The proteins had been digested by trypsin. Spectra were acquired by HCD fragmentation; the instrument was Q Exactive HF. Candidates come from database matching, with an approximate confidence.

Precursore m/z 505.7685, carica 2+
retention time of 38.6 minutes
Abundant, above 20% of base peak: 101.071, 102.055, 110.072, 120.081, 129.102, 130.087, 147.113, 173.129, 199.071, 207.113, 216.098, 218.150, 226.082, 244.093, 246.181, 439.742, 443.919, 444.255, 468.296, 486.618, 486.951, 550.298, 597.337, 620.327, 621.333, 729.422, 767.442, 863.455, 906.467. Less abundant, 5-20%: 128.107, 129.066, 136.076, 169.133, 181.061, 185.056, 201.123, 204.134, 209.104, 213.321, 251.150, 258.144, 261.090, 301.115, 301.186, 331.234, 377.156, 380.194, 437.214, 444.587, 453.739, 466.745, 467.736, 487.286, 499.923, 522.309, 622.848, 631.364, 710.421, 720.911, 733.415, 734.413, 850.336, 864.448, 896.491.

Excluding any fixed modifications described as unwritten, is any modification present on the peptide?
No, none to report.

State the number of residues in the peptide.
9 amino acid residues.

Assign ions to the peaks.
m/z 767.442: y_7
m/z 147.113: y_1
m/z 129.102: y_1-H2O
m/z 110.072: H immonium
m/z 216.098: a_2
m/z 130.087: y_1-NH3
m/z 244.093: b_2
m/z 102.055: E immonium
m/z 226.082: b_2-H2O
m/z 597.337: y_5
m/z 468.296: y_4
m/z 218.150: y_2
m/z 439.742: y_8-H2O++
m/z 301.115: b_3
m/z 331.234: y_3
m/z 710.421: y_6
m/z 201.123: y_2-NH3
m/z 437.214: int GLEH
m/z 896.491: y_8
m/z 380.194: int LEH

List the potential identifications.
1. NEGLEHLAK (prob. 99%)

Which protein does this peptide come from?
Gamma-soluble NSF attachment protein (Napg, Q9CWZ7), residues 7 to 15.

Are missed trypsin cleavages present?
Zero.

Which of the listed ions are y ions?
y1, y2, y3, y4, y5, y6, y7 and y8.

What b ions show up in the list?
b2 and b3.